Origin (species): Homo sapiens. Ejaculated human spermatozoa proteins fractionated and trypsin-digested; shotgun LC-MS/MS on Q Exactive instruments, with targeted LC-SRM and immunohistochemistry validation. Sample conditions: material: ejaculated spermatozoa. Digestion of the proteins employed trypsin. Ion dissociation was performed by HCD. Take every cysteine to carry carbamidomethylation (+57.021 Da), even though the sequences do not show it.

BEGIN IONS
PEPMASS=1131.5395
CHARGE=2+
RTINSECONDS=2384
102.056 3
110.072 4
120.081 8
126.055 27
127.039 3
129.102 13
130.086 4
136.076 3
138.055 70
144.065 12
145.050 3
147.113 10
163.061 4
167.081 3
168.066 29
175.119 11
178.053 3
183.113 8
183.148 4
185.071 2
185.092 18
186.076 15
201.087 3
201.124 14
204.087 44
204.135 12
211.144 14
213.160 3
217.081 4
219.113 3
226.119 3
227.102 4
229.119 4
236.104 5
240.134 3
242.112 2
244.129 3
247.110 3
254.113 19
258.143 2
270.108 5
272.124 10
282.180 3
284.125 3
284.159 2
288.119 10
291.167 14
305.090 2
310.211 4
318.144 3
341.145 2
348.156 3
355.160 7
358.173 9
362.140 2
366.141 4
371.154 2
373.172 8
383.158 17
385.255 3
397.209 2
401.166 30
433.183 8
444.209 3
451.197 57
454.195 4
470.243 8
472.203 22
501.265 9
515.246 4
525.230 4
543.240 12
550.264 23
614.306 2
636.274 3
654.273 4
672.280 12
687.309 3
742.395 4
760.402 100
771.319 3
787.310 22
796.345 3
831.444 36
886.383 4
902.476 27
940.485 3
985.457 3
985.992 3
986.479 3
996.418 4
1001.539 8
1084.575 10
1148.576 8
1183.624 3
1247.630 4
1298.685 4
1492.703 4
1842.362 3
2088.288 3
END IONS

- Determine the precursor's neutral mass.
  The m/z less the proton mass (1.00728), all multiplied by 2, is 2261.064 Da.

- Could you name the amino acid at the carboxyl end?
  The residue is lysine (K).

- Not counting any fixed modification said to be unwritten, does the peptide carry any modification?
  Yes; oxidation on M12.

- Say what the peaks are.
  147.113	y1 +K
204.135	y2 +G
291.167	y3 +S
451.197	y4 +C
550.264	y5 +V
760.402	y7 +PL
831.444	y8 +A
902.476	y9 +A
1001.539	y10 +V
1148.576	y11 +M[Oxidation]
1247.630	y12 +V
229.119	b2 +EV
129.102	y1-H2O
130.086	y1-NH3
433.183	y4-H2O
742.395	y7-H2O
1084.575	y11-CH4SO
102.056	a1
201.124	a2
240.134	int. AAP
254.113	int. PSS-H2O
270.108	int. SEA-H2O
272.124	int. PSS
282.180	int. APL
284.159	int. VPS
288.119	int. SEA
305.090	int. CSG
310.211	int. PLV
362.140	int. DVM[Oxidation]
401.166	int. PSSE
470.243	int. PLVC
472.203	int. PSSEA
543.240	int. PSSEAA

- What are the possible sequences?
  EVPSSEAAEDVM[Oxidation]VAAPLVCSGK
Confidence: secure

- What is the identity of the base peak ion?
  Ion: y7. m/z: 760.402. Corresponds to the last 7 residues (PLVCSGK), charge 1+.

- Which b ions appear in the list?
  b2.

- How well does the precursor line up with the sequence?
  We calculate m/z 1131.5351, so the error is +3.9 ppm.

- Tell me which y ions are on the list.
  y1, y2, y3, y4, y5, y7, y8, y9, y10, y11 and y12.